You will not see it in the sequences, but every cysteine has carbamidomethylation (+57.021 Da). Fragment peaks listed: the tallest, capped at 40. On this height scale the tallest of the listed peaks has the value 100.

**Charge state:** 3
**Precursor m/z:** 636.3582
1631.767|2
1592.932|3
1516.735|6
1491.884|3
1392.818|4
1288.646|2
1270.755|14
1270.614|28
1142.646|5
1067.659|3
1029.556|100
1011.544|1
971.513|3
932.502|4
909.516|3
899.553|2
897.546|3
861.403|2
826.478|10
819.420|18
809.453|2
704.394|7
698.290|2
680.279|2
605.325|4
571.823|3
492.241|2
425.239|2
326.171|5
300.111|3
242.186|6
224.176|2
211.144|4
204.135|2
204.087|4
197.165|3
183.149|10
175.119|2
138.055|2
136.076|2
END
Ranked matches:
  AN[Deamidated]GATVSVGIHPSKVEIVK, 55%
Neutral mass: 1906.053 Da
Assignments: y8 at 899.553, y13 at 1392.818, y14 at 1491.884, y15 at 1592.932, y18-H2O^2 at 909.516

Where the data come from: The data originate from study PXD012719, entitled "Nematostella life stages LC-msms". The sample derives from Nematostella vectensis. The digestion used trypsin. Instrument used: Q Exactive. Multiply charged fragments may be listed at their singly charged m/z, since the data were charge-deconvoluted.